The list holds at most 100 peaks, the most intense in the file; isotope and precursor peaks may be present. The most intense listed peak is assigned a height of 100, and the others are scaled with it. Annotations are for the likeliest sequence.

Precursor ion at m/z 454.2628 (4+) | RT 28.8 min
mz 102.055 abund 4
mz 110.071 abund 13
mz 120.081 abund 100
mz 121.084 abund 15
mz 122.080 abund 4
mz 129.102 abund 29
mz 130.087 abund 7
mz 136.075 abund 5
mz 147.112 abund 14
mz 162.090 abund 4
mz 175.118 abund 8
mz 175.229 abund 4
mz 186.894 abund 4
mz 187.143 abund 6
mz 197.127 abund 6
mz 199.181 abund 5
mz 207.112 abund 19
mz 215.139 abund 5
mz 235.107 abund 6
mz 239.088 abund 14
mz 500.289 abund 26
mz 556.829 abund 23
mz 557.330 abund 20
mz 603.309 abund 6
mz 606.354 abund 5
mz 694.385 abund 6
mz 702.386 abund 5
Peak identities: 175.118 -> y1 +R, 500.289 -> y9++, 556.829 -> y10++ +I, 606.354 -> y11++ +V, 603.309 -> b5, 702.386 -> b6 +V, 197.127 -> b2-CH4SO, 102.055 -> imm(E), 557.330 -> y10++ iso1
Peptide call: M(ox)LDKVVIANRGEIALR
Reliability: probable, 90%
Modified residues: oxidation on M1
Cleavages seen: 4 of 15
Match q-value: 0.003
Organism: Vibrio cholerae

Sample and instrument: Organism(s): Vibrio cholerae O1 biovar El Tor str. N16961. Cleavage enzyme: trypsin. Mass spectrometer Q Exactive Plus, fragmentation HCD.